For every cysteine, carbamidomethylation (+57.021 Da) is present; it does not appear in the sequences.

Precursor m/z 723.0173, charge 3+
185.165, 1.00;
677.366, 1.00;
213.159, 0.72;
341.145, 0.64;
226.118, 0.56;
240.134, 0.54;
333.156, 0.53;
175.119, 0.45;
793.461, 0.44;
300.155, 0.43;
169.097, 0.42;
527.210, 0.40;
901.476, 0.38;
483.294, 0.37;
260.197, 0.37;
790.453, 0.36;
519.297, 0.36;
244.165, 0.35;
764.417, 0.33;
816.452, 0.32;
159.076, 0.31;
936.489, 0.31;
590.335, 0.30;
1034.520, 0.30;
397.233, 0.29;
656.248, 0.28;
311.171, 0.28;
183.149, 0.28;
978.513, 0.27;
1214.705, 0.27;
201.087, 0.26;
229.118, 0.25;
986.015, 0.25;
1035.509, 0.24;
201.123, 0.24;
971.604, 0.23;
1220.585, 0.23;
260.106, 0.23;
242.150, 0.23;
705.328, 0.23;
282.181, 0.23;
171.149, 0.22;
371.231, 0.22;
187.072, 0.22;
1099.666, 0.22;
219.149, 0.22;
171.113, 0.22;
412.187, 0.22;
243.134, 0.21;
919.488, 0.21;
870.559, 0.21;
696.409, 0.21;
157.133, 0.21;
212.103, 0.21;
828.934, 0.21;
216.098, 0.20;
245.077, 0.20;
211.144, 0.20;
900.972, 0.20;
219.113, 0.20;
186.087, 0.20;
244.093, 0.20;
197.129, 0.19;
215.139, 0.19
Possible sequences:
#1 FANFLEPQDADELSAMQLK - very strong
Modifications: none | Matched intensity: 30% | Bonds covered: 10 of 18 | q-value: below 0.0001 | From protein: Type II/IV secretion system protein, TadC subfamily (SPO3092, Q5LNW1) | Protein positions: 79-97 | Precursor neutral mass: 2166.030 Da
Ions assigned:
219.113 → b2
260.197 → y2
333.156 → b3
341.145 → int(PQD)
371.231 → y3-NH3
519.297 → y4
527.210 → int(PQDAD)
590.335 → y5
656.248 → int(PQDADE)
677.366 → y6
705.328 → b6-NH3
790.453 → y7
901.476 → y8-H2O
919.488 → y8
1034.520 → y9
1220.585 → y11

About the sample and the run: Organisms in this study: Alteromonas macleodii and Ruegeria pomeroyi DSS-3. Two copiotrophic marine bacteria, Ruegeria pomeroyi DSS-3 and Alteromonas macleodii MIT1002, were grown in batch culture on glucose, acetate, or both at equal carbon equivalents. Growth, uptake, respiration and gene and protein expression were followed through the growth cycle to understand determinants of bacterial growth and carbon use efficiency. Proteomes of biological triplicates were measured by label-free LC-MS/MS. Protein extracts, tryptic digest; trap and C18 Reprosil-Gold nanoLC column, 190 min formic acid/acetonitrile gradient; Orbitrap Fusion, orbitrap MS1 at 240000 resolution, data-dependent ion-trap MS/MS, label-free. The sample: strain: DSS-3; material: cells; medium: glucose + acetate. The protease used was trypsin. Source instrument: Orbitrap Fusion.